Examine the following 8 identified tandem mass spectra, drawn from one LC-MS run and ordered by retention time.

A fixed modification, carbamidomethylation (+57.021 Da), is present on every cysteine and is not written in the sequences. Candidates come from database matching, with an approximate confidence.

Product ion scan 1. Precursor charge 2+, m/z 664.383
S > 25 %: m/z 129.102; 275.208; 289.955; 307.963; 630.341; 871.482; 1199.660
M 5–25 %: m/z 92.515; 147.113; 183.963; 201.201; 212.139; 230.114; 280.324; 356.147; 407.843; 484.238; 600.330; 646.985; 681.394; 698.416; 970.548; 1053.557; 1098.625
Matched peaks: y1 = 147.113; y2 = 275.208; y5 = 630.341; y7 = 871.482; y8 = 970.548; y9 = 1098.625; y10 = 1199.660; y10++ = 600.330; b6 = 698.416; b9 = 1053.557; y1-H2O = 129.102; b2-H2O = 212.139; b6-NH3 = 681.394; internal TQ = 230.114; internal PEEK = 484.238
Candidate sequences:
1. KTQVLQPEEKK (0.99)
Modified residues: none
Theoretical neutral mass: 1326.7507 Da

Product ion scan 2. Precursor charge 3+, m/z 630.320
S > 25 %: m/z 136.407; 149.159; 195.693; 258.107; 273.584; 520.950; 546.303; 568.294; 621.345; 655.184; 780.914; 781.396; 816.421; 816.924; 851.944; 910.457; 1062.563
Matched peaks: y5 = 546.303; y10 = 1062.563; y15++ = 780.914; y16++ = 816.421; y17++ = 851.944; b3 = 258.107; y16++ isotope = 816.924
Candidate sequences:
1. ADAAANQGKKTESASVQGR (0.90)
Modified residues: none
Theoretical neutral mass: 1887.9399 Da

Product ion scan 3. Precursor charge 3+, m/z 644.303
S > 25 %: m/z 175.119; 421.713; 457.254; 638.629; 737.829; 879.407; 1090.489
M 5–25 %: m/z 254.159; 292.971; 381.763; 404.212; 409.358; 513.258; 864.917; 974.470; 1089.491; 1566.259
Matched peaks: y1 = 175.119; y7++ = 421.713; y12++ = 737.829; b4 = 457.254; b8 = 974.470; b9 = 1089.491; precursor-NH3+++ = 638.629
Candidate sequences:
1. ATQRPPYCDGTHRSER (0.90)
Modified residues: only the fixed ones
Theoretical neutral mass: 1929.8864 Da

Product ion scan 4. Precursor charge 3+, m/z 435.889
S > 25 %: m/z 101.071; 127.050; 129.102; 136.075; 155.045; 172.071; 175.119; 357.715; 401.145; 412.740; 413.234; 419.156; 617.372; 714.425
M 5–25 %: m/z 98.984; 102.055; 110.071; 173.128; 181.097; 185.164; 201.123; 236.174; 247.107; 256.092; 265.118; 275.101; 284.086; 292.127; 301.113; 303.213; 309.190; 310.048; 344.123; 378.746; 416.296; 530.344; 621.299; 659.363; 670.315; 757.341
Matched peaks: y1 = 175.119; y2 = 303.213; y3 = 416.296; y4 = 530.344; y5 = 617.372; y5++ = 309.190; y6 = 714.425; y6++ = 357.715; b2 = 172.071; b3 = 301.113; y7-H2O++ = 412.740; y7-NH3++ = 413.234; b2-NH3 = 155.045; b3-NH3 = 284.086; internal YQ = 292.127; immonium Q = 101.071; immonium E = 102.055; immonium Y = 136.075
Candidate sequences:
1. GNEYQPSNIKR (0.99)
Modified residues: none
Theoretical neutral mass: 1304.6473 Da

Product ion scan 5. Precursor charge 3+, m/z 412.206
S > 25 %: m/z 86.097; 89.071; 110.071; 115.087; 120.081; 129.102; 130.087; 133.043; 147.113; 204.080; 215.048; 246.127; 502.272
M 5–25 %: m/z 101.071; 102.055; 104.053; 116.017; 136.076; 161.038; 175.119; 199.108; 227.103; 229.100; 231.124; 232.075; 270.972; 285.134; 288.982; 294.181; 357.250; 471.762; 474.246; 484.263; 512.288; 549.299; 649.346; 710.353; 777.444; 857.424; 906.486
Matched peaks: y1 = 147.113; y2 = 294.181; y4 = 512.288; y5 = 649.346; y6 = 777.444; y7 = 906.486; y8++ = 502.272; b2 = 232.075; y1-H2O = 129.102; y1-NH3 = 130.087; a2 = 204.080; immonium E = 102.055; immonium H = 110.071; immonium F = 120.081; immonium C(cam) = 133.043
Candidate sequences:
1. ACPEKHFAFK (0.99)
Modified residues: only the fixed ones
Theoretical neutral mass: 1233.5965 Da

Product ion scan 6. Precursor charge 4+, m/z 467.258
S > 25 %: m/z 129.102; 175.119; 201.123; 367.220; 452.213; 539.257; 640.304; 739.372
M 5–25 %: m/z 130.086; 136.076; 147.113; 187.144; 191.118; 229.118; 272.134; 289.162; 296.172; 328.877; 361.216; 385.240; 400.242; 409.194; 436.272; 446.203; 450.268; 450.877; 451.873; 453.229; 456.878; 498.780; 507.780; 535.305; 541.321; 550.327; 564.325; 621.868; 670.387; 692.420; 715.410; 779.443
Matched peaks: y1 = 175.119; y2 = 289.162; y4 = 539.257; y5 = 640.304; y6 = 739.372; b2 = 229.118; b9++ = 507.780; b10++ = 564.325; y2-NH3 = 272.134; b9-H2O++ = 498.780; a2 = 201.123; immonium Y = 136.076
Candidate sequences:
1. DIKKGEKNTIVTSYNR (0.99)
Modified residues: none
Theoretical neutral mass: 1865.0007 Da

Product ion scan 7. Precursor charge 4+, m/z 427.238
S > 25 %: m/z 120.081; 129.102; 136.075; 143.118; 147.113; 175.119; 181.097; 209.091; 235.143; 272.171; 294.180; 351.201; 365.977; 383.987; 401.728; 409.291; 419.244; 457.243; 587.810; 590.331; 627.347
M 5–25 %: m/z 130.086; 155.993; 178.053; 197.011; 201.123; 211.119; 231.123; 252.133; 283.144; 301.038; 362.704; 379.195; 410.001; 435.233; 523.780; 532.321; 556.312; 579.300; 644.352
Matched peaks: y1 = 175.119; y2 = 272.171; y3 = 419.244; y4 = 532.321; b9++ = 523.780; b10++ = 587.810; b11++ = 644.352; y7-NH3++ = 435.233; b2-NH3 = 211.119; b7-H2O++ = 401.728; b10-NH3++ = 579.300; immonium F = 120.081
Candidate sequences:
1. ARPVMKHPEQIFPR (0.90)
Modified residues: none
Theoretical neutral mass: 1704.9246 Da

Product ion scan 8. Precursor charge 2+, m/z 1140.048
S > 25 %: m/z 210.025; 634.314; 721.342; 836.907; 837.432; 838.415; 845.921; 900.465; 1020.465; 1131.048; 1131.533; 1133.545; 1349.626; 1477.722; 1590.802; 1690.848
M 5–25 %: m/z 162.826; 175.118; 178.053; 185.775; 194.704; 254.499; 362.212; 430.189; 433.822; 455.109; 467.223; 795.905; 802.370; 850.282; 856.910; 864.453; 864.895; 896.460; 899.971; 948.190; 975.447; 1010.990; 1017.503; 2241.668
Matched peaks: y1 = 175.118; y6 = 634.314; y7 = 721.342; y10 = 1020.465; y11 = 1133.545; y13 = 1349.626; y14 = 1477.722; y15 = 1590.802; y15++ = 795.905; b7 = 802.370; b9 = 1017.503; precursor-H2O++ = 1131.048; precursor-NH3++ = 1131.533; internal NDSI = 430.189
Candidate sequences:
1. MQNDSILKSELGNQSPSTSSR (0.90)
Modified residues: none
Theoretical neutral mass: 2278.0859 Da

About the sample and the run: Organisms in this study: Homo sapiens and Mus musculus. Enzyme used for proteolysis: trypsin. Instrument for these spectra: Q Exactive.